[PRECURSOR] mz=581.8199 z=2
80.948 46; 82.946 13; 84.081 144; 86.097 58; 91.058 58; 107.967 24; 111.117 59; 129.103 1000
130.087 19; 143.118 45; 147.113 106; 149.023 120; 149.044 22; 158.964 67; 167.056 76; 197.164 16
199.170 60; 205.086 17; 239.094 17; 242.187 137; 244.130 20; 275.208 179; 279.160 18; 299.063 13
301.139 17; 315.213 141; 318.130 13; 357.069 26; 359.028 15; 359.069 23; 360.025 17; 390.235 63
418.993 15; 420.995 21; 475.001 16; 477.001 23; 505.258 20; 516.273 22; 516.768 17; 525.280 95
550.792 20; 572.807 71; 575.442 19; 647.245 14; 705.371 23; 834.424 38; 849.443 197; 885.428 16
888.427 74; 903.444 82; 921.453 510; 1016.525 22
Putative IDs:
1) LKSETVDDKK (confidence 99%)
PTMs: none
Elemental formula: C49H87N13O19
Precursor mass error: +1.0 ppm
Explained intensity: 68%
Backbone bonds with an ion: 8 of 9
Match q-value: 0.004
Peaks accounted for:
* 147.113 = y1 +K
* 275.208 = y2 +K
* 390.235 = y3 +D
* 505.258 = y4 +D
* 705.371 = y6 +TV
* 834.424 = y7 +E
* 921.453 = y8 +S
* 525.280 = y9++ +K
* 242.187 = b2 +LK
* 888.427 = b8
* 1016.525 = b9 +K
* 129.103 = y1-H2O
* 130.087 = y1-NH3
* 903.444 = y8-H2O
* 516.273 = y9-H2O++
* 516.768 = y9-NH3++
* 572.807 = precursor-H2O++
* 318.130 = internal SET
* 84.081 = imm K-NH3
* 86.097 = imm L/I

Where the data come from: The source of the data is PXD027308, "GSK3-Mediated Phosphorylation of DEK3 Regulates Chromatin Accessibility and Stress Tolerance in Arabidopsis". Species sampled: Arabidopsis thaliana. Conditions of this sample: material: seedling nuclei; time: 10 days old; genotype: DEK3 T313A-GFP (phospho-null); treatment: GFP immunoprecipitation; extract: anti-GFP pull-down of cross-linked nuclear extract. Protease for the digest: trypsin. Acquisition: HCD on Q Exactive.